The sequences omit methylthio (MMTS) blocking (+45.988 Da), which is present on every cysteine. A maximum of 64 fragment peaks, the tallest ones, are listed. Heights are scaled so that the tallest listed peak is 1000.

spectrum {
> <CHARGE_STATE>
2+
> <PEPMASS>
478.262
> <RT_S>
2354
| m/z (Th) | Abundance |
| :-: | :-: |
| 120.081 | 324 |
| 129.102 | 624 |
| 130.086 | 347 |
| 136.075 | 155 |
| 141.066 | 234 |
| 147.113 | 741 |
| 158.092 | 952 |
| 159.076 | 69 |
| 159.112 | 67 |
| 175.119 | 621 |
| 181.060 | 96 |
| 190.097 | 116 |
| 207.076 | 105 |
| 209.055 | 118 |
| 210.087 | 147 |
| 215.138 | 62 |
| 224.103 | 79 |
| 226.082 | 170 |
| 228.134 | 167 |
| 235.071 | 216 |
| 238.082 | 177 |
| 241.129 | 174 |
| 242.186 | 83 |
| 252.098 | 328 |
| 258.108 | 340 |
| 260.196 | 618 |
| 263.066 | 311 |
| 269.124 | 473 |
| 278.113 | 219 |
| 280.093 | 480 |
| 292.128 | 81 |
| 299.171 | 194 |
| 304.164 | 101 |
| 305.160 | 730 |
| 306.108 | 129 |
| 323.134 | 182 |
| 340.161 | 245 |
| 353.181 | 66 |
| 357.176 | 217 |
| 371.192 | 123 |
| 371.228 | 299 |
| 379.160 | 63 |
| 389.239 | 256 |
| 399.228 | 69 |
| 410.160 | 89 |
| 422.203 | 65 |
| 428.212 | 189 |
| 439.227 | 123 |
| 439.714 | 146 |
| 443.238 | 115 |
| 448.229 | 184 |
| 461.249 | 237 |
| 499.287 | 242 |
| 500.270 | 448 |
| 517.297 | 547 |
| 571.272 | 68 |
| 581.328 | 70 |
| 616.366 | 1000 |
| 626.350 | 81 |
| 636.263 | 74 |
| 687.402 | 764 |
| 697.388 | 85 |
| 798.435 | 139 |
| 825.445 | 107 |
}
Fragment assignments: 129.102 [y1-H2O+], 130.086 [y1-NH3+], 141.066 [b1+], 147.113 [y1+], 228.134 [internal VQ], 241.129 [a2+], 242.186 [y2-H2O+], 252.098 [b2-NH3+], 258.108 [internal QE], 260.196 [y2+], 269.124 [b2+], 299.171 [internal QAV], 323.134 [b3-NH3+], 340.161 [b3+], 353.181 [internal QEL-H2O], 357.176 [internal VQE], 371.192 [internal QEL], 371.228 [y3-H2O+], 389.239 [y3+], 399.228 [y7-H2O++], 422.203 [b4-NH3+], 428.212 [internal AVQE], 439.227 [b4+], 499.287 [y4-H2O+], 500.270 [y4-NH3+], 517.297 [y4+], 616.366 [y5+], 687.402 [y6+], 798.435 [y7-NH3+]
Call: [Delta:H(2)C(2)]-NQAVQELK
Assignment confidence: 85%
Matched intensity: 58%
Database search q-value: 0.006
Taxon: Marchantia polymorpha

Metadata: This one is from Marchantia polymorpha. Cleaved with trypsin. Fragment spectra were generated by HCD and measured on Orbitrap Exploris 480.